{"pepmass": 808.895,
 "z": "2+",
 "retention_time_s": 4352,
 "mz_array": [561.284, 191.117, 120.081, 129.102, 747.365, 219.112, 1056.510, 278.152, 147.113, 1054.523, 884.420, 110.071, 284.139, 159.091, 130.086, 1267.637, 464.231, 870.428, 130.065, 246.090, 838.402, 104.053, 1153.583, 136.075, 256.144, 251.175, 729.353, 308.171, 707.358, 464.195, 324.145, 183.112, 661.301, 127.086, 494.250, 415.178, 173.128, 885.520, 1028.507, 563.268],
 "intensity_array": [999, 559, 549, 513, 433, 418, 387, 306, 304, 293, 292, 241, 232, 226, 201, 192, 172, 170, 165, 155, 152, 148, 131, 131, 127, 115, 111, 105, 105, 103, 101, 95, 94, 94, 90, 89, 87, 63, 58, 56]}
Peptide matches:
1) AFMNVK(ac)HWPWMK: high, 99%
Elemental formula: C78H109N19O15S2
Matched intensity: 85%
Backbone bonds with an ion: 10 of 11
Observed mass: 1615.775 Da
What each peak is:
104.053: imm(M)
110.071: imm(H)
120.081: imm(F)
129.102: y1-H2O
130.086: y1-NH3
147.113: y1
159.091: imm(W)
191.117: a2
219.112: b2
246.090: MN internal
256.144: WP-CO internal
278.152: y2
284.139: WP internal
308.171: K(ac)H internal
324.145: HW internal
415.178: PWM internal
464.195: b4
464.231: y3
494.250: K(ac)HW internal
561.284: y4
563.268: b5
747.365: y5
870.428: b7
884.420: y6
1028.507: a8
1054.523: y7
1056.510: b8
1267.637: y9

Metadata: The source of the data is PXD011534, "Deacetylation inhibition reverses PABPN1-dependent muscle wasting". The sample under study is from Mus musculus. The study asks how reduced PABPN1 levels cause muscle wasting by comparing proteome and acetylome of mouse muscles expressing shRNA against PABPN1 with control muscles. Acetylated peptides were enriched with anti-acetyl-lysine beads and analysed alongside total proteomes. Recorded for this sample: genotype: PABPN1 knockdown (shRNA); extract: acetyl-lysine peptide enrichment. Enzyme used for proteolysis: trypsin. Instrument | Q Exactive.